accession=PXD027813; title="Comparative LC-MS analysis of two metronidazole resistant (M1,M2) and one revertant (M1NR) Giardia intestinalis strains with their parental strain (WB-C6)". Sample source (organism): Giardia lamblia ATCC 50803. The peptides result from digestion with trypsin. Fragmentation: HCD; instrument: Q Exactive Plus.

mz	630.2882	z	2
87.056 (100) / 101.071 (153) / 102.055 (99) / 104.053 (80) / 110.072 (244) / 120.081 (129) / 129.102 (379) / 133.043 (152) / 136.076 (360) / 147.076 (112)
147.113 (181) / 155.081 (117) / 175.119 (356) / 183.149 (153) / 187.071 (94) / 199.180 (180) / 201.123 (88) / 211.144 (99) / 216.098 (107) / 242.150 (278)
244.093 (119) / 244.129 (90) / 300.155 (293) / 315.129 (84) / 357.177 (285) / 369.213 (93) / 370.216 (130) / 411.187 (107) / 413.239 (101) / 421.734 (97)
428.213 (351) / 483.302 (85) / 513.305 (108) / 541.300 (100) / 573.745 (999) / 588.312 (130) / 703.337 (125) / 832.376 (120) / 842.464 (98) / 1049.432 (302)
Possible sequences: {"LPGC[Carbamidomethyl]EDGNLER": "99%"}
Elemental formula: C50H82N16O20S
Mass error: +0.5 ppm
Intensity explained: 40%
Cleavages seen: 6 of 10
Source protein: methionine adenosyltransferase (GL50803_005659, A0A644EZZ4)
Location: 233-243
Protein's organism: Giardia intestinalis
Cleavage: one end was not made by the enzyme
Interpreted peaks: y10^2 (573.75), y1 (175.12), y9 (1049.43), NLE internal (357.18), a2 (183.15), Imm-C(cam) (133.04), y5 (588.31), y6 (703.34), y7 (832.38), Imm-N (87.06), Imm-E (102.06), b2 (211.14)